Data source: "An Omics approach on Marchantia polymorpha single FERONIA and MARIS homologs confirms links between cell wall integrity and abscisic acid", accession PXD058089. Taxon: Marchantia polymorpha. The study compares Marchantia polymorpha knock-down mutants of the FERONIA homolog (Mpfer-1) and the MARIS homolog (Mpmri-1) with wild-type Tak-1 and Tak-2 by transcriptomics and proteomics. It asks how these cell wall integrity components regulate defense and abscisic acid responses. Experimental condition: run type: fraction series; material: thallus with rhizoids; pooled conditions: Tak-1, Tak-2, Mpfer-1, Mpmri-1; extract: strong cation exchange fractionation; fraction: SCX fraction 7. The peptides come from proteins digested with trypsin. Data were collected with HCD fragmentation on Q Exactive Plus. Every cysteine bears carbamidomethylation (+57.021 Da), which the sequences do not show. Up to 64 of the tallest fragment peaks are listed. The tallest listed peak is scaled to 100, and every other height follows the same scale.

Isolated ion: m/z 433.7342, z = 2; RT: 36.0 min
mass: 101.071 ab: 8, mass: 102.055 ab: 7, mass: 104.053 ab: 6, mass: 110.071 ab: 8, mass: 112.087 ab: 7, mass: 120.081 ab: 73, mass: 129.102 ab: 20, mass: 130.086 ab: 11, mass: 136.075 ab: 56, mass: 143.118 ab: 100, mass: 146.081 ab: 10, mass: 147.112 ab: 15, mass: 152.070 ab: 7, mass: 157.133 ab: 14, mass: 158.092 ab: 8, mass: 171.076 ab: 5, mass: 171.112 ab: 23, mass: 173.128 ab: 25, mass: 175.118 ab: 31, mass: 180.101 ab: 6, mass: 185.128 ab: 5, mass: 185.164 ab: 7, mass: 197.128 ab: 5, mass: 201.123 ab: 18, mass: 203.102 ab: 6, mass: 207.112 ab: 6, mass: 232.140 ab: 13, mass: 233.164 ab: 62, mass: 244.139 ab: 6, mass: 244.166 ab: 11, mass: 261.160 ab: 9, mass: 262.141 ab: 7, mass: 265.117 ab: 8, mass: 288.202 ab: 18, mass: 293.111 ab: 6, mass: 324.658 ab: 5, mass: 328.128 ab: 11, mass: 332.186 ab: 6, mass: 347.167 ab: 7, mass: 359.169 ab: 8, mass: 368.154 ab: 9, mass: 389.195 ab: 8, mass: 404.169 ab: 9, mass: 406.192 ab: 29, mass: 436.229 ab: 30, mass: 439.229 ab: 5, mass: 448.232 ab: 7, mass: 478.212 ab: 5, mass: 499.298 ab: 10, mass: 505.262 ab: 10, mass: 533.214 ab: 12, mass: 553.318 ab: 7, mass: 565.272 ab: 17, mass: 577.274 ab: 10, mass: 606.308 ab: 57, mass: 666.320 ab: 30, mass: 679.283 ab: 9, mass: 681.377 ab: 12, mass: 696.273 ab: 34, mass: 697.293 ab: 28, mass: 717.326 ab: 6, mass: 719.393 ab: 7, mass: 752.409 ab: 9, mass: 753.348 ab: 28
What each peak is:
  147.112 y1 +K
  262.141 y2 +D
  406.192 y4 +GS
  505.262 y5 +V
  606.308 y6 +T
  719.393 y7 +I
  261.160 b2 +FI
  129.102 y1-H2O
  130.086 y1-NH3
  233.164 a2
  120.081 imm F
Interpretation: FITVGSDK, firm
Modifications: none
Monoisotopic mass: 865.4545 Da
Precursor mass error: -0.8 ppm
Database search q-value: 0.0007
Source protein: Anaphase-promoting complex subunit 4 WD40 domain-containing protein (AXG93_4448s1090, A0A176VCS9)
Position in protein: 237-244
Measured neutral mass: 865.454 Da
Stretches of unproven order: G5-S6
Probably co-isolated: LSTEGFGR, charge 2, m/z 433.72; its peaks: y1 175.118, b2 201.123, y2 232.140, y4 436.229, y5 565.272, y6 666.320, y7 753.348